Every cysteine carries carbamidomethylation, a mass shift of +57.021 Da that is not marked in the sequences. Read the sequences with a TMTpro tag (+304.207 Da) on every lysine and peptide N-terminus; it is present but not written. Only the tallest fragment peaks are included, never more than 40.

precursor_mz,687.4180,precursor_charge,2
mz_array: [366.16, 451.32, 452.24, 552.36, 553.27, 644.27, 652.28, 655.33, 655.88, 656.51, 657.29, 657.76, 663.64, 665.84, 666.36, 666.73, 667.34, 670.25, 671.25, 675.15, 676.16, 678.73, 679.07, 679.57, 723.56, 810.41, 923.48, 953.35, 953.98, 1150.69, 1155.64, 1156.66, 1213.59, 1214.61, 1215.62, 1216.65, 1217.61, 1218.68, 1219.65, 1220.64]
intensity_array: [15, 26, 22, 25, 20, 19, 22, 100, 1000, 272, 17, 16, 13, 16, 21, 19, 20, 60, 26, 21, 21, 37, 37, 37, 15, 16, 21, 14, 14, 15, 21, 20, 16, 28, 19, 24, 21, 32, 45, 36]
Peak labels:
451.32 → y1+
452.24 → b1+
552.36 → y2+
652.28 → b3+
923.48 → b6+
Putative peptide: M[Oxidation]LSGLTK
Confidence in the match: more likely than not, 80%
Neutral mass: 1372.821 Da

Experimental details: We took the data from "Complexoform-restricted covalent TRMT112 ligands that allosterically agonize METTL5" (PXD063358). Sample from Homo sapiens. Conditions of this sample: strain: Ramos; material: cells; extract: streptavidin enrichment of probe-labelled proteins (protein-directed ABPP); method: TMT multiplex, MS3, Orbitrap; multiplexed conditions: DMSO or competitors FWG-1A, FWG-1B, FWG-2A, FWG-2B (50 µM, 3 h) followed by alkyne probes FWG-3A, FWG-3B, FWG-4A, FWG-4B (10 µM, 1 h); fraction: 10. Digestion of the proteins employed trypsin. These are CID spectra. Fragment masses are of low resolution, good to about 0.5 m/z.